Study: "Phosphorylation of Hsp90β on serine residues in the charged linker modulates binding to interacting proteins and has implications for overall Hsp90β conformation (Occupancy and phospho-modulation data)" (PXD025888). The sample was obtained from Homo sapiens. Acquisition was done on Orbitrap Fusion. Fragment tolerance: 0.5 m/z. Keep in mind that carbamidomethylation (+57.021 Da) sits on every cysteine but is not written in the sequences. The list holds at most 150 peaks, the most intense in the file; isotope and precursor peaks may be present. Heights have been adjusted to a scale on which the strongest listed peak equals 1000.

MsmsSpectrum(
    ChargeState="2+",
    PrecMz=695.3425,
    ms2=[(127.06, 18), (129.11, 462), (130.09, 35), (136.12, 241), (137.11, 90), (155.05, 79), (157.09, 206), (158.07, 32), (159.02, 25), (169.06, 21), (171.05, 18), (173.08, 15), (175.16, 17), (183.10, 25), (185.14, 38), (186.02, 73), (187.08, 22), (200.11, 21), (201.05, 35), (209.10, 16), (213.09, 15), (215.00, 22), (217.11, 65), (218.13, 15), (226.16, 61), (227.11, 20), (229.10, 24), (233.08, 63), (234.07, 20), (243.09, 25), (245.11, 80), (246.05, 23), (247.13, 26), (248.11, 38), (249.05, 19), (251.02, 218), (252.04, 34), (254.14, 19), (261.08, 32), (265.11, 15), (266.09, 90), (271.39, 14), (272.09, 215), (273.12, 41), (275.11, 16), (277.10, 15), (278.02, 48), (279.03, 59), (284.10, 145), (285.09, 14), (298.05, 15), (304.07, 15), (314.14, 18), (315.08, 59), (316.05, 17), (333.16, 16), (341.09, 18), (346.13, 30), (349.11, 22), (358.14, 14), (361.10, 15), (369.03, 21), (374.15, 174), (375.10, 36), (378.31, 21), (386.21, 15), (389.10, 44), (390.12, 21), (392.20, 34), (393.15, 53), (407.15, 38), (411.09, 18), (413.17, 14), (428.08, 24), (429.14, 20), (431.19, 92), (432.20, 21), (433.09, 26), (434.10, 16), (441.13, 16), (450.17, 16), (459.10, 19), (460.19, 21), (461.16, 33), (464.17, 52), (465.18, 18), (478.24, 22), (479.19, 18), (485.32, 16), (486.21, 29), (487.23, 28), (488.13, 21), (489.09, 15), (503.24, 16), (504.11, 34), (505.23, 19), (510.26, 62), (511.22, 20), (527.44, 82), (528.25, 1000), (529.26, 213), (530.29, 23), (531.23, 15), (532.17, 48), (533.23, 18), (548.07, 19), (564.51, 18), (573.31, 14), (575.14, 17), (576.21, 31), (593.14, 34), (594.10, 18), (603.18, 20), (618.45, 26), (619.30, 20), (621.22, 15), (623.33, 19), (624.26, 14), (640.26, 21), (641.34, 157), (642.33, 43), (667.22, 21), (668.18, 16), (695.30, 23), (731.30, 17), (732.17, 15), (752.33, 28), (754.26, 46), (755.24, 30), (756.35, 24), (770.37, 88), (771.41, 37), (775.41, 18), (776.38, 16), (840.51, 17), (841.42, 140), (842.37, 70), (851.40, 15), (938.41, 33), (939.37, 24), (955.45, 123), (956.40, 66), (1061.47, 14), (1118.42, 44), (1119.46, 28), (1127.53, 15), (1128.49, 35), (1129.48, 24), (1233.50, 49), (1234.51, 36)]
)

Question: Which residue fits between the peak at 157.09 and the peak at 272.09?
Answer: The residue matching the gap of 115.00 is aspartate (D), residue mass 115.03.

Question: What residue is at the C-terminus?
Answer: K (lysine).

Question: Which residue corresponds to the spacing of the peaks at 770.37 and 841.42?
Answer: The difference is 71.05, which corresponds to alanine (A), residue mass 71.04.

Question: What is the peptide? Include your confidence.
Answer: GVDYNAEIPFEK[Label:13C(6)15N(2)]
Confidence: 99%

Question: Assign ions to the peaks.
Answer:
  129.11 a2
  136.12 immonium Y
  155.05 y1
  157.09 b2
  266.09 y2-H2O
  272.09 b3
  284.10 y2
  407.15 a4
  431.19 y3
  432.20 y3+i
  510.26 y4-H2O
  528.25 y4
  529.26 y4+i
  532.17 b5-NH3
  533.23 b5-NH3+i
  603.18 b6-NH3
  641.34 y5
  642.33 y5+i
  752.33 y6-H2O
  770.37 y6
  771.41 y6+i
  841.42 y7
  842.37 y7+i
  938.41 y8-NH3
  939.37 y8-NH3+i
  955.45 y8
  956.40 y8+i
  1233.50 y10
  1234.51 y10+i